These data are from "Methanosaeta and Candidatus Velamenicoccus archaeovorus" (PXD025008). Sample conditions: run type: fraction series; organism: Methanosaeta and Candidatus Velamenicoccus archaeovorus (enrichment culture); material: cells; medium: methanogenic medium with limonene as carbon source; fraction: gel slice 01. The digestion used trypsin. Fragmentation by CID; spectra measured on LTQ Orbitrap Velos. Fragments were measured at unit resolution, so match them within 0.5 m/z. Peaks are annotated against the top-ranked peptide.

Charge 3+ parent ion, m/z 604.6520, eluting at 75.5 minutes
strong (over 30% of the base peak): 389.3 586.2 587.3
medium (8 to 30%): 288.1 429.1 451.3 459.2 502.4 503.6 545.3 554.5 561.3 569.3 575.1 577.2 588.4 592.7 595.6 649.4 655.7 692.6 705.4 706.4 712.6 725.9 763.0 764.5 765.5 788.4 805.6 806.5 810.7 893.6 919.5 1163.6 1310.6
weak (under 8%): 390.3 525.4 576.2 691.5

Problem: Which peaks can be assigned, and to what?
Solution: [(288.1, "y(2) +IR"), (389.3, "y(3) +T"), (502.4, "y(4) +L"), (649.4, "y(5) +F"), (764.5, "y(6) +D"), (893.6, "y(7) +E"), (554.5, "y(9)^2 +TL"), (692.6, "y(11)^2 +YL"), (429.1, "b(4)"), (705.4, "b(6) +YL"), (919.5, "b(8) +TL"), (1163.6, "b(10) +ED"), (1310.6, "b(11) +F"), (655.7, "b(11)^2"), (712.6, "b(12)^2 +L"), (763.0, "b(13)^2 +T"), (545.3, "y(9)-H2O^2"), (805.6, "y(13)-H2O^2"), (788.4, "b(7)-H2O"), (451.3, "b(8)-H2O^2"), (810.7, "b(14)-H2O^2"), (390.3, "y(3) 13C"), (706.4, "b(6) 13C"), (765.5, "y(6) 13C")]

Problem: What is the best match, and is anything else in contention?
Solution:
- LAEDYLTLEDFLTIR 99%

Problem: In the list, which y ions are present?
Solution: y2, y3, y4, y5, y6, y7, y9 and y11.